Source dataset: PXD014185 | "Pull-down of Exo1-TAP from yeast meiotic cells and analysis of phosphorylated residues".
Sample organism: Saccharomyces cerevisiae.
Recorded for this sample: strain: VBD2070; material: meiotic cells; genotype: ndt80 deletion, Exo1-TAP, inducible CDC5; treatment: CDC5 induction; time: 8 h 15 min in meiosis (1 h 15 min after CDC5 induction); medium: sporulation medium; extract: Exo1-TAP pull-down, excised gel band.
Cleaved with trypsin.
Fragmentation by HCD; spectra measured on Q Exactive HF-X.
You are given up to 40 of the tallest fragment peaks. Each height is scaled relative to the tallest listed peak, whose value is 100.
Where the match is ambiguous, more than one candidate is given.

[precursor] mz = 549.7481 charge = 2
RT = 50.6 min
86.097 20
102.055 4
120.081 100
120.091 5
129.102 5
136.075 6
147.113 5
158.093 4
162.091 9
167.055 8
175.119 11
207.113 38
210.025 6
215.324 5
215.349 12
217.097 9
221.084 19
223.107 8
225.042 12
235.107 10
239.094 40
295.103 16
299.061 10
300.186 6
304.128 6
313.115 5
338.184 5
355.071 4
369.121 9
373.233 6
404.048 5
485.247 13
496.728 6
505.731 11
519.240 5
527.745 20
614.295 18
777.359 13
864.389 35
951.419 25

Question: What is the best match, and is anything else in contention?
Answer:
- FSSYEFYR | 0.99

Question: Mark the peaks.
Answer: 102.055 is imm(E); 120.081 is imm(F); 136.075 is imm(Y); 158.093 is y1-NH3; 175.119 is y1; 207.113 is a2; 217.097 is b2-H2O; 235.107 is b2; 304.128 is b3-H2O; 338.184 is y2; 485.247 is y3; 614.295 is y4; 777.359 is y5; 864.389 is y6; 951.419 is y7

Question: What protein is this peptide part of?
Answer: Succinate/fumarate mitochondrial transporter (SFC1, P33303), residues 90 to 97.

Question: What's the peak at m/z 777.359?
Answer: The peak at m/z 777.359 is y5: the last 5 residues (YEFYR), charge 1+.